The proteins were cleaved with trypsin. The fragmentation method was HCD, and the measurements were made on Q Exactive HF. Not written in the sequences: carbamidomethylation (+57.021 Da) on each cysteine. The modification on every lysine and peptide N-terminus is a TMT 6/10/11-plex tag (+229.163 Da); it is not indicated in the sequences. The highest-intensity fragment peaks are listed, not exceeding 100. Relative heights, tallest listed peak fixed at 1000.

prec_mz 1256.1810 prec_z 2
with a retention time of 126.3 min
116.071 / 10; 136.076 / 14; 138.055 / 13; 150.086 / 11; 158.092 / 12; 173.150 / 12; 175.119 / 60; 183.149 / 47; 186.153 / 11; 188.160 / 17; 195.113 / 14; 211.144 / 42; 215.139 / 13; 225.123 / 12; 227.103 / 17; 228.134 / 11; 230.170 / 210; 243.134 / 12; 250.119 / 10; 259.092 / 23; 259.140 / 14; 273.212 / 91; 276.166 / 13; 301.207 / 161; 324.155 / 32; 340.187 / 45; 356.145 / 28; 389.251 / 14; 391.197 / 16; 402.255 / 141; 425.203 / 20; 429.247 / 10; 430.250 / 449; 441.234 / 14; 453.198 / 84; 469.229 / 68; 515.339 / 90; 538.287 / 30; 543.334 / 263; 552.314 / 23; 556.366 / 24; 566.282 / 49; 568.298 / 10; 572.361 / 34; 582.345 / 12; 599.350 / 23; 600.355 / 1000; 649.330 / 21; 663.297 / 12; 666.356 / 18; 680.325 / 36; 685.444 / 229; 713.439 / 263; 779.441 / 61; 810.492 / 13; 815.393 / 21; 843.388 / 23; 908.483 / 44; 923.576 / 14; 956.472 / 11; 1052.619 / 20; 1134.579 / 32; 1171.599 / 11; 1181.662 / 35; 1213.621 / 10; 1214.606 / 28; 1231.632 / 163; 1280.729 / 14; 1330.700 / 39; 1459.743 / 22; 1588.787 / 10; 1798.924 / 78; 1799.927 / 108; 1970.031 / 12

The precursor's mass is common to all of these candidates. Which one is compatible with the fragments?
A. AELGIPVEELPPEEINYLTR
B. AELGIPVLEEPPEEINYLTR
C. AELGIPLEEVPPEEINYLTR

The answer is C, AELGIPLEEVPPEEINYLTR. b and y ion matches: 17 for A, 17 for B and 23 for C.

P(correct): 99%
Interpreted peaks:
136.076: Y immonium
158.092: y1-NH3
175.119: y1
183.149: int(IP-CO)
195.113: int(PP)
211.144: int(IP)
215.139: int(LT)
225.123: int(EL-H2O)
227.103: int(PE)
228.134: int(IN)
230.170: intact tag
243.134: int(EL)
259.092: int(EE)
259.140: y2-NH3
273.212: a1
276.166: y2
301.207: b1
324.155: int(PPE)
340.187: int(PLE)
356.145: int(PEE)
389.251: y3
391.197: int(INY)
402.255: a2
430.250: b2
453.198: int(PPEE)
469.229: int(PLEE)
515.339: a3
543.334: b3
552.314: y4
566.282: int(PPEEI)
568.298: int(PLEEV)
572.361: a4
582.345: b4-H2O
600.355: b4
649.330: y5-NH3
666.356: y5
680.325: int(PPEEIN)
685.444: a5
713.439: b5
779.441: y6
810.492: b6
908.483: y7
923.576: b7
1052.619: b8
1134.579: y9
1181.662: b9
1213.621: y10-H2O
1214.606: y10-NH3
1231.632: y10
1280.729: b10
1330.700: y11
1459.743: y12
1588.787: y13
1798.924: y15
1799.927: y15 isotope